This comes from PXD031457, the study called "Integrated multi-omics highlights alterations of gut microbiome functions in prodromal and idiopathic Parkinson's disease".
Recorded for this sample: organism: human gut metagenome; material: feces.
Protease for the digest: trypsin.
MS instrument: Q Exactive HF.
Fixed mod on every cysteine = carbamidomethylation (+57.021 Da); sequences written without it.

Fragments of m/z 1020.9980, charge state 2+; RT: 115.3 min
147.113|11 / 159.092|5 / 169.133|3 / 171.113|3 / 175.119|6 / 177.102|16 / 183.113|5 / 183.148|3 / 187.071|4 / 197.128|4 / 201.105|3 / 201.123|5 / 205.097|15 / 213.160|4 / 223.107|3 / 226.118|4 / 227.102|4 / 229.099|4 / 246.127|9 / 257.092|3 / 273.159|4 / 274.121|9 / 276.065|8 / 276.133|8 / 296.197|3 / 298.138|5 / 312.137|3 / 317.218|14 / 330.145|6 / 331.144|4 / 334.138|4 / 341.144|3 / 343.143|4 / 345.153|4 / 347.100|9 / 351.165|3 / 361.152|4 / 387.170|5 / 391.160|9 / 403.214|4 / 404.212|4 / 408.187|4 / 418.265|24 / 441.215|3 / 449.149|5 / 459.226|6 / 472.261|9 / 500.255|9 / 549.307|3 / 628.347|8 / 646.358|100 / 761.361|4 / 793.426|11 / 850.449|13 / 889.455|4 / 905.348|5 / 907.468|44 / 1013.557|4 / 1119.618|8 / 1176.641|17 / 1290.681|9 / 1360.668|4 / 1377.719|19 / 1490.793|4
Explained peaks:
147.113,y1
317.218,y3
418.265,y4
549.307,y5
646.358,y6
793.426,y7
850.449,y8
907.468,y9
1119.618,y11
1176.641,y12
1290.681,y13
1377.719,y14
1490.793,y15
205.097,b2
276.133,b3
391.160,b4
628.347,y6-H2O
889.455,y9-H2O
905.348,b9-NH3
177.102,a2
171.113,LG internal
183.113,LS-H2O internal
187.071,AD internal
201.105,PM-CO internal
201.123,LS internal
213.160,VL internal
229.099,PM internal
246.127,CL-CO internal
274.121,CL internal
276.065,DC internal
312.137,PMT-H2O internal
330.145,PMT internal
334.138,FAD internal
343.143,CLS-H2O internal
347.100,ADC internal
361.152,CLS internal
387.170,PMTG internal
500.255,PMTGL internal
First choice: GFADCLSNGVLGGFPMTGLK
ID confidence: secure
PTMs: only the fixed ones
Mass error: +0.3 ppm
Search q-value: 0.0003
Neutral mass: 2039.981 Da